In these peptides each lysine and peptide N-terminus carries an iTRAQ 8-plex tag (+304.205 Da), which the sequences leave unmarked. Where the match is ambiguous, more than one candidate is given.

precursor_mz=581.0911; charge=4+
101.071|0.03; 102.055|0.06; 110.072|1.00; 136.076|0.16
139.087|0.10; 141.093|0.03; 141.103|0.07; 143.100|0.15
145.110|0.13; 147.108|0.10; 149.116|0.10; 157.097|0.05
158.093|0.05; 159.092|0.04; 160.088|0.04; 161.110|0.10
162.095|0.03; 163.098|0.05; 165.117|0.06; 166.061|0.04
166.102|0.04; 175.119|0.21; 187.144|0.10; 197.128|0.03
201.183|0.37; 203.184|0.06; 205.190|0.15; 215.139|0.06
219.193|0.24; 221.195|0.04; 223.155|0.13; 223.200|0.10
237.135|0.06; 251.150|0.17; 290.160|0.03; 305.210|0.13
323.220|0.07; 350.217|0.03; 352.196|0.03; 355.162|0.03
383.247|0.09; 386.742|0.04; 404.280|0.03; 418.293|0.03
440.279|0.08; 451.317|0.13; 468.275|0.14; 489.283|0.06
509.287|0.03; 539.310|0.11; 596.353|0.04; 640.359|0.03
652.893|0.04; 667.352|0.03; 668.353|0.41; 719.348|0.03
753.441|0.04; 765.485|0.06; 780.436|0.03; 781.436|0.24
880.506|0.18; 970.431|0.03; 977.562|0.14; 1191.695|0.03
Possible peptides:
1. YAEIVHLTLPDGTKR	0.99
Mods: only the fixed ones
Formula: C91[13C]14H173N27[15N]2O29
Calculated mass: 2320.3364 Da
Intensity explained: 60%
Backbone bonds with an ion: 10 of 14
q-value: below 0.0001
Measured neutral mass: 2320.335 Da
Order not fixed by the main ion series: T8-L9, P10-D11, G12-K14
Peak assignments: {"102.055": "immonium E", "110.072": "immonium H", "136.076": "immonium Y", "158.093": "y1-NH3", "175.119": "y1", "187.144": "LT-CO internal", "197.128": "LT-H2O internal", "215.139": "LT internal", "223.155": "HL-CO internal", "237.135": "VH internal", "251.150": "HL internal", "305.210": "tag ion", "350.217": "IVH internal", "352.196": "HLT internal", "383.247": "y4^2", "440.279": "a1", "468.275": "b1", "489.283": "y6^2", "509.287": "b6^2", "539.310": "b2", "596.353": "y8^2", "640.359": "a3", "652.893": "y9^2", "668.353": "b3", "753.441": "a4", "765.485": "y4", "781.436": "b4", "880.506": "b5", "977.562": "y6", "1191.695": "y8"}

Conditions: Taxon: Acanthochromis polyacanthus. Recorded for this sample: material: whole brain; time: juvenile, 5 weeks old; extract: protein, tryptic peptides, SCX fractionated; mixed channels: control and elevated CO2 (short-term, long-term, inter-generational) for sensitive and tolerant parental phenotypes. Digestion protease: trypsin. Mass spectrometer: Q Exactive HF.